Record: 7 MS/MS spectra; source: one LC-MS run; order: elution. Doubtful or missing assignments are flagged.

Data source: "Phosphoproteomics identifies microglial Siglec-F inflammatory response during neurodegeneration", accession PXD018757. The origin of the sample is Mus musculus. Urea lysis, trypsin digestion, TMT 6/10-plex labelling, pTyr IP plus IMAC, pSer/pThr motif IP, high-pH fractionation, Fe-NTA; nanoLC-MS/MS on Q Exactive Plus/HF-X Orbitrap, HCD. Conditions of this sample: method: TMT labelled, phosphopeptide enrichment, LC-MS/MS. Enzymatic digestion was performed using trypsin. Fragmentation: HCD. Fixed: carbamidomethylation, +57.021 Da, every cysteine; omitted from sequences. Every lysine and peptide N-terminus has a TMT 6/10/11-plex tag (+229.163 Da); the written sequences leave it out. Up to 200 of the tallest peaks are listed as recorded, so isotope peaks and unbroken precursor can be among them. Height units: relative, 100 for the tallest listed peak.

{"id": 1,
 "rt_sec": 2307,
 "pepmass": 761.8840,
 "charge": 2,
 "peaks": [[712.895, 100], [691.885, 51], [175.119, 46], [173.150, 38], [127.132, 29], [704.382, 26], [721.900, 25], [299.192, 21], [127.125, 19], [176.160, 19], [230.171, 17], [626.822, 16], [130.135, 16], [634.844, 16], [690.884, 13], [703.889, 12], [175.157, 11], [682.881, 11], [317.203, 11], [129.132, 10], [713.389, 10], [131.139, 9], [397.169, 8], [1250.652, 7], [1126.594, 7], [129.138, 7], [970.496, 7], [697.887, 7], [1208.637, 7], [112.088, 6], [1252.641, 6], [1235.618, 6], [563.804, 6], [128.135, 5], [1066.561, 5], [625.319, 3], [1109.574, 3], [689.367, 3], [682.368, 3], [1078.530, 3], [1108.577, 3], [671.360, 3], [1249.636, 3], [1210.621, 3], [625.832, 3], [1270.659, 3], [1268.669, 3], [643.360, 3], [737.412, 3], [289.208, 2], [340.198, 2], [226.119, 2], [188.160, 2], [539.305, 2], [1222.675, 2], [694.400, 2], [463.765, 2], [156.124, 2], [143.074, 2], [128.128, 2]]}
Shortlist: no peptide assigned

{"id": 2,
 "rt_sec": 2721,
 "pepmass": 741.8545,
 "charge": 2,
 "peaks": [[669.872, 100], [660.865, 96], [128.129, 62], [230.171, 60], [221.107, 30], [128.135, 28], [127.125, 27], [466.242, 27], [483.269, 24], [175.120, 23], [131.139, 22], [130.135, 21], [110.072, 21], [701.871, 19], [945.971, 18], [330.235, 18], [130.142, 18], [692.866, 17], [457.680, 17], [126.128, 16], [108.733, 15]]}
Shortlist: unassigned

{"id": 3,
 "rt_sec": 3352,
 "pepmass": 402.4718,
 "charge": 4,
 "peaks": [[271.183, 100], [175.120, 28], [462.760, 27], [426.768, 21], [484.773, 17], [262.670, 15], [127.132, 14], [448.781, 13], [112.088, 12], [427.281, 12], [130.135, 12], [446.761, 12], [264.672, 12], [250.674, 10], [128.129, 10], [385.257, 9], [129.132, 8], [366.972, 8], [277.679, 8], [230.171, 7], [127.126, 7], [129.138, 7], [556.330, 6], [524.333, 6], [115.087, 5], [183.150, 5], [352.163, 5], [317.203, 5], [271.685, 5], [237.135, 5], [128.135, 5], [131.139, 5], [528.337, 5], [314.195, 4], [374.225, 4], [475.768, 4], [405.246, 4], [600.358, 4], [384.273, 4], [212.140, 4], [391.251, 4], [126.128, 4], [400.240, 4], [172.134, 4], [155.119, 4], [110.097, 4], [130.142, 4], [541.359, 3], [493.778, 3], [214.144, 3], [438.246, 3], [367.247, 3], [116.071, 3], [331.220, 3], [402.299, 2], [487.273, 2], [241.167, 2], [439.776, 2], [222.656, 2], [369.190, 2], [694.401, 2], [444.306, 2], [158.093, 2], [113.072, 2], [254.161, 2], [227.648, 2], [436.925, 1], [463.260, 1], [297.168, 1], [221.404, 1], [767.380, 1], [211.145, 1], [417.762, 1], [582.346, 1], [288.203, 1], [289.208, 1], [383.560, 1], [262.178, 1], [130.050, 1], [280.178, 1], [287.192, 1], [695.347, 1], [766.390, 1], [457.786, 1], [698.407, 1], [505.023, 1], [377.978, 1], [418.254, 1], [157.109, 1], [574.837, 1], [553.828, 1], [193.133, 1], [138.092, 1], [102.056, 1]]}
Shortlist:
* STS(+79.97)LPRDPLRR (high, 85%)
* ST(+79.97)SLPRDPLRR (very low, 10%)
The fragments leave the site open.
Order not shown by the fragments: S3-D7
Peak identities under the best match:
112.088	immonium R-NH3
126.128	tag reporter
127.126	tag reporter
127.132	tag reporter
128.129	tag reporter
128.135	tag reporter
129.132	tag reporter
129.138	tag reporter
130.135	tag reporter
130.142	tag reporter
131.139	tag reporter
157.109	y1-H2O
158.093	y1-NH3
175.120	y1
183.150	internal-LP-CO
211.145	internal-LP
214.144	y3-NH3++
222.656	y3++
230.171	tag ion
254.161	internal-PR
262.670	y4-NH3++
271.183	y4++
271.685	y4++ isotope
314.195	y2-NH3
317.203	b1
331.220	y2
367.247	internal-LPR
369.190	internal-PRD
377.978	precursor-H3PO4++++
400.240	b2-H2O
418.254	b2
427.281	y3-NH3
444.306	y3
446.761	y7-NH3++
484.773	b7-H3PO4++
487.273	b3-H3PO4
524.333	y4-NH3
541.359	y4
600.358	b4-H3PO4

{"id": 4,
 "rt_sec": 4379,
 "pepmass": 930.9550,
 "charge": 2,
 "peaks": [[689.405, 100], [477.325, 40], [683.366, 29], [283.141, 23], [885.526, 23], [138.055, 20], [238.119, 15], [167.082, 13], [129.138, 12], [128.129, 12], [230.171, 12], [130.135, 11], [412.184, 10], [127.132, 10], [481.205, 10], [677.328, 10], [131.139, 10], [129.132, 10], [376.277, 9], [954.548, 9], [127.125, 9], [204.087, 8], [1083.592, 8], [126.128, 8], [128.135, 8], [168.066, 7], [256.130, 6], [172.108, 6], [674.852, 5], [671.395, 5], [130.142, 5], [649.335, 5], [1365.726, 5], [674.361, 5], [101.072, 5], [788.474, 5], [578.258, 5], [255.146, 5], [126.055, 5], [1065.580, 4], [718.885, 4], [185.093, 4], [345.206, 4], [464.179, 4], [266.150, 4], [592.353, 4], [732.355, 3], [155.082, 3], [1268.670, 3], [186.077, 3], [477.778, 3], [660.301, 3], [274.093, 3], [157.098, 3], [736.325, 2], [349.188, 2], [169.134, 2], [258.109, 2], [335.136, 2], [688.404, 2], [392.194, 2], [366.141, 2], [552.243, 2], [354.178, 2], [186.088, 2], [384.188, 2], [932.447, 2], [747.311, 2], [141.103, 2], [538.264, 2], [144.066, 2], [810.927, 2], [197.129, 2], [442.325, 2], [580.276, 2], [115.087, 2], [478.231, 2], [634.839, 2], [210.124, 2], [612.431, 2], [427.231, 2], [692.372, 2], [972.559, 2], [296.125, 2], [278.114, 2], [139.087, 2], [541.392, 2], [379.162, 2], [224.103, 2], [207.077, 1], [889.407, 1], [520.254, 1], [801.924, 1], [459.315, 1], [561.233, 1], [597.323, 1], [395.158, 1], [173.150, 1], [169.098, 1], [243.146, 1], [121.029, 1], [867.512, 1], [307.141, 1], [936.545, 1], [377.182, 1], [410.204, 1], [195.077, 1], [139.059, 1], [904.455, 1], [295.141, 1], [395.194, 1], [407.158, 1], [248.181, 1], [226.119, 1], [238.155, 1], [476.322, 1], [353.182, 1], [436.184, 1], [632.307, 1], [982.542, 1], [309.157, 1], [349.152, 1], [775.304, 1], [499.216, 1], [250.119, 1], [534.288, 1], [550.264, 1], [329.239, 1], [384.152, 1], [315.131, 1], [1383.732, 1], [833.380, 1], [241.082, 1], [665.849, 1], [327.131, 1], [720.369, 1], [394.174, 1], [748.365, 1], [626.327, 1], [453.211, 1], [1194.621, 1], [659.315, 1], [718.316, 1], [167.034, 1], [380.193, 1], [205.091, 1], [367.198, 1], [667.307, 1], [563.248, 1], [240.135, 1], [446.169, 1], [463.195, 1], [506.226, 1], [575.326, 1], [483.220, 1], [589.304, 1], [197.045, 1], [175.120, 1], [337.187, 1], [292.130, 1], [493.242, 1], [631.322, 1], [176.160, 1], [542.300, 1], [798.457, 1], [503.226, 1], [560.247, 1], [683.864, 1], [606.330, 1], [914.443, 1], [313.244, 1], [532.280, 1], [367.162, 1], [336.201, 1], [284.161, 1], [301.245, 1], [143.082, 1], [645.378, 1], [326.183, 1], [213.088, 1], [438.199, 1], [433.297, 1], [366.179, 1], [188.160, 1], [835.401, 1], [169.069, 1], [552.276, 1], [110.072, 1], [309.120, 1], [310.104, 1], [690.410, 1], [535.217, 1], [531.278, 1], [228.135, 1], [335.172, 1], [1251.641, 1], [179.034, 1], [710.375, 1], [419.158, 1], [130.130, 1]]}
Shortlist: no peptide assigned

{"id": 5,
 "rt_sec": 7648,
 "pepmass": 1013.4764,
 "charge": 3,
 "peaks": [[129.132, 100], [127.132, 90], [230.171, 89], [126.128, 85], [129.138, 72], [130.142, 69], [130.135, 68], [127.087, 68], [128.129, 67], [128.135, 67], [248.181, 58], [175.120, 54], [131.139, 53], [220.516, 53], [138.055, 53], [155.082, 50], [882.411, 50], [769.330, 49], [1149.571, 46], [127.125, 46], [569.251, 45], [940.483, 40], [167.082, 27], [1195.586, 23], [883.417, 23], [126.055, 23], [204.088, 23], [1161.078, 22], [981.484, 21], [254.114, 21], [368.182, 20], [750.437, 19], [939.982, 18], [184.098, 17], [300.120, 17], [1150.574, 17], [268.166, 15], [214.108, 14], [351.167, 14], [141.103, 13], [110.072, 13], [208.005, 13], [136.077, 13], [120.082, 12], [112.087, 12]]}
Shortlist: no peptide assigned

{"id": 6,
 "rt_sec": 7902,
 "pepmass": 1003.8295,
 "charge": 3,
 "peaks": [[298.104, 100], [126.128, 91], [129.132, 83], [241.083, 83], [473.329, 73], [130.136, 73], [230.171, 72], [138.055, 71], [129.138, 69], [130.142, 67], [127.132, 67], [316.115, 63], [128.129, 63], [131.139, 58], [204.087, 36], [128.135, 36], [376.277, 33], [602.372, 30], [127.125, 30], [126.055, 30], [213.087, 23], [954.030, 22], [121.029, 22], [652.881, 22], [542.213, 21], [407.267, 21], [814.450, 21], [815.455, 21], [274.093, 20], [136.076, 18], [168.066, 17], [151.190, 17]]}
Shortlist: unassigned

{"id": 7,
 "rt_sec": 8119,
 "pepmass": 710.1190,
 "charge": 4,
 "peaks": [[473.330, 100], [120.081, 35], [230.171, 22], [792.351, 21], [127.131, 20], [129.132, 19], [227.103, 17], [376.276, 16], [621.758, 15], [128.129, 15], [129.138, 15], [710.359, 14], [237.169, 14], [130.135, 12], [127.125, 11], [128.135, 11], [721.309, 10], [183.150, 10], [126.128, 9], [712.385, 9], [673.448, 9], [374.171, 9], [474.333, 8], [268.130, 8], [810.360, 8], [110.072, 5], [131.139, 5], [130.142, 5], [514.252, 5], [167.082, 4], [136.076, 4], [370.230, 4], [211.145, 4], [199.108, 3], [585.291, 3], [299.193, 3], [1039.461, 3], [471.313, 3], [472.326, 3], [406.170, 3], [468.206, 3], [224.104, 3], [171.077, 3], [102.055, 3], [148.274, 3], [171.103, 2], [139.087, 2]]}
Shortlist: unknown